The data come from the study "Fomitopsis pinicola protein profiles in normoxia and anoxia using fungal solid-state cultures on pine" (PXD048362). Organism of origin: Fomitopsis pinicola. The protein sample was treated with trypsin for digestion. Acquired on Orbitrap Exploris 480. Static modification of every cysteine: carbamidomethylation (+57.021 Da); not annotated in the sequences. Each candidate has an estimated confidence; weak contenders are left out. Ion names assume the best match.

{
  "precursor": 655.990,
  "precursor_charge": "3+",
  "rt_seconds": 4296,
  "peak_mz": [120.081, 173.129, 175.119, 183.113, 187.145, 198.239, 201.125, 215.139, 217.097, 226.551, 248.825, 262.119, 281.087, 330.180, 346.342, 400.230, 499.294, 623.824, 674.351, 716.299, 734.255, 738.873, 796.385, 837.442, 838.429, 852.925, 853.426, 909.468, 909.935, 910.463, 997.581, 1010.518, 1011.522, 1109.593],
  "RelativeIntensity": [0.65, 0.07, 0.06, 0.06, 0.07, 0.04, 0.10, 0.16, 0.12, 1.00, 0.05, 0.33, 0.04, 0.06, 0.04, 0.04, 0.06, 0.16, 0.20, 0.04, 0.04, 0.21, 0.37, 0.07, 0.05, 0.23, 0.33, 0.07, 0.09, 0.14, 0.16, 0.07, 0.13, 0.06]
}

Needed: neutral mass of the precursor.
The value is 1964.948 Da, the product of (m/z − 1.00728) and 3.

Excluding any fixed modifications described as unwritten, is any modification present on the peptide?
No reportable modification.

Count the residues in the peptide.
It has 17 residues.

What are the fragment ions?
y1+: 175.119
y3+: 400.230
y11++: 623.824
y12++: 674.351
y13++: 738.873
y14++: 796.385
y15++: 852.925
b2+: 262.119
y8-NH3+: 910.463
y9-H2O+: 1010.518
y9-NH3+: 1011.522
imm. F: 120.081
y15++ 13C: 853.426

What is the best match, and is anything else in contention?
FNIDETAFTGAWGRPQR - 99%

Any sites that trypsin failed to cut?
It has none.

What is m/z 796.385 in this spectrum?
m/z 796.385 corresponds to y14++, i.e. the last 14 residues (DETAFTGAWGRPQR), charge 2+.

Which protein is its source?
Glucoamylase (FOMPIDRAFT_154119, S8DWK5, Fomitopsis schrenkii), residues 127 to 143.